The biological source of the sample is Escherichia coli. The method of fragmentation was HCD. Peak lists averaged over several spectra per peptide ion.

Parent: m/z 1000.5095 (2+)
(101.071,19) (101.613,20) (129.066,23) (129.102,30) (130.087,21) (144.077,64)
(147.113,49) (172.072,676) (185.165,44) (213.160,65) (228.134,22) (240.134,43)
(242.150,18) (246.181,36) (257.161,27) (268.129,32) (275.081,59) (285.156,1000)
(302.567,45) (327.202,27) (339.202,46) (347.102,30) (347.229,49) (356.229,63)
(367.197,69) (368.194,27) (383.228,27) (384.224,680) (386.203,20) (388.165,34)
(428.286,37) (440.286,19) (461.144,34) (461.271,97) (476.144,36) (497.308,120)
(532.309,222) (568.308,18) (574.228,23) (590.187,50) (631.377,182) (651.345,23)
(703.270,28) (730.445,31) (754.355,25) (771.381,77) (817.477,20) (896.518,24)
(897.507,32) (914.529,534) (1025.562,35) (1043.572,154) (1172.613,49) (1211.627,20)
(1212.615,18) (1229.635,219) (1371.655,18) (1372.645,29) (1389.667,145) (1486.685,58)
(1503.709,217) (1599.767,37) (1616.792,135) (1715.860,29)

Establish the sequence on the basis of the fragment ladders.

Precursor (2+) at m/z 1000.5095: neutral mass 1999.004 Da.

y ladder, read from the C-terminal end, beginning with water plus a proton (19.018):
y1 147.113: +128.095 = K
y2 246.181: +99.068 = V
y3 347.229: +101.048 = T
y4 461.271: +114.042 = N
y5 532.309: +71.038 = A
y6 631.377: +99.068 = V
y7 730.445: +99.068 = V
y8 817.477: +87.032 = S
y9 914.529: +97.052 = P
y10 1043.572: +129.043 = E
y11 1172.613: +129.041 = E
y12 1229.635: +57.022 = G
y ion 1389.667: +160.032 = a gap that could be C + G
y ion 1503.709: +114.042 = N
y ion 1616.792: +113.083 = L/I
y ion 1715.860: +99.068 = V
Interval from the last y ion to the full peptide (MH+): 284.15 = a gap that could be Q + R

b series | from N-terminus | start H+ (1.007):
b ion 172.072: +171.065 = a gap that could be G + N
b ion 285.156: +113.084 = L/I
b ion 384.224: +99.068 = V
b ion 497.308: +113.084 = L/I
b ion 771.381: +274.073 = an unresolved gap

These singly charged ions give only part of the sequence: [gap 171.065]LVLN[gap 160.032]GEEPSVVANTVK. I and L are not distinguished.

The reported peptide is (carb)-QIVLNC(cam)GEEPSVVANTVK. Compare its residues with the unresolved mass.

The gap of 171.065 is (carb)-Q, calculated 171.064.
The gap of 160.032 is C(cam), calculated 160.031.
Calculated mass 1999.004 Da; observed 1999.004 Da.

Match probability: 0.99
Peak annotations: y1 = 147.11, y2 = 246.18, y3 = 347.23, y4 = 461.27, y5 = 532.31, y6 = 631.38, y7 = 730.45, y8 = 817.48, y9 = 914.53, y10 = 1043.57, y11 = 1172.61, y12 = 1229.64, y13 = 1389.67, y14 = 1503.71, y15 = 1616.79, y16 = 1715.86, b1 = 172.07, b2 = 285.16, b3 = 384.22, b4 = 497.31, b6 = 771.38, y1-H2O = 129.10, y1-NH3 = 130.09, y9-H2O = 896.52, y9-NH3 = 897.51, y10-H2O = 1025.56, y12-H2O = 1211.63, y12-NH3 = 1212.62, y13-H2O = 1371.66, y13-NH3 = 1372.65, y14-NH3 = 1486.69, y15-NH3 = 1599.77, b2-NH3 = 268.13, b3-NH3 = 367.20, b6-NH3 = 754.36, a1 = 144.08, a2 = 257.16, a3 = 356.23, IV-CO internal = 185.17, IV internal = 213.16, LN internal = 228.13, NC(cam) internal = 275.08, VLN internal = 327.20, C(cam)GE internal = 347.10, PSVV internal = 383.23, VANT internal = 386.20, LNC(cam) internal = 388.17, IVLN internal = 440.29, NC(cam)GE internal = 461.14, C(cam)GEE internal = 476.14, PSVVAN internal = 568.31, Imm-Q = 101.07, b3-NH3 iso1 = 368.19